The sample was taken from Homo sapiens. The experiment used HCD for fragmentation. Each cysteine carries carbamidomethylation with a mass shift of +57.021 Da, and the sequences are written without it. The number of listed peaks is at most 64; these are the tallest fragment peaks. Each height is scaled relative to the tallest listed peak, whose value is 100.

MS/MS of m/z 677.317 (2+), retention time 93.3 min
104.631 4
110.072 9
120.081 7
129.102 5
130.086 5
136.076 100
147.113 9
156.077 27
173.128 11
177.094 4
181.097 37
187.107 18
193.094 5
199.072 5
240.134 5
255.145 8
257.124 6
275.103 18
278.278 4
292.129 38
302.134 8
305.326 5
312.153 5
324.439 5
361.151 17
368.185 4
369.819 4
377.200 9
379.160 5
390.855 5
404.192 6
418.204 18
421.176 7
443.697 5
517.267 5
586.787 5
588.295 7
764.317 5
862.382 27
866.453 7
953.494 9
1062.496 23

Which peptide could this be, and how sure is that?
YQSLGQCVYVH
Probability: 0.99

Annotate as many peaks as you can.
{"imm H": 110.072, "imm Y": 136.076, "y1": 156.077, "y2": 255.145, "b2-NH3": 275.103, "b2": 292.129, "b3-H2O": 361.151, "b3": 379.160, "y3": 418.204, "y4": 517.267, "y10-H2O++": 586.787, "y7": 862.382, "y9": 1062.496}

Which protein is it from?
Phosphatidylglycerophosphatase and protein-tyrosine phosphatase 1 (PTPMT1, Q8WUK0), residues 121 to 131.

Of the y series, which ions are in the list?
y1, y2, y3, y4, y7 and y9.

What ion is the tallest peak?
The peak at m/z 136.076 is imm Y: the immonium ion of tyrosine.

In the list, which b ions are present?
b2 and b3.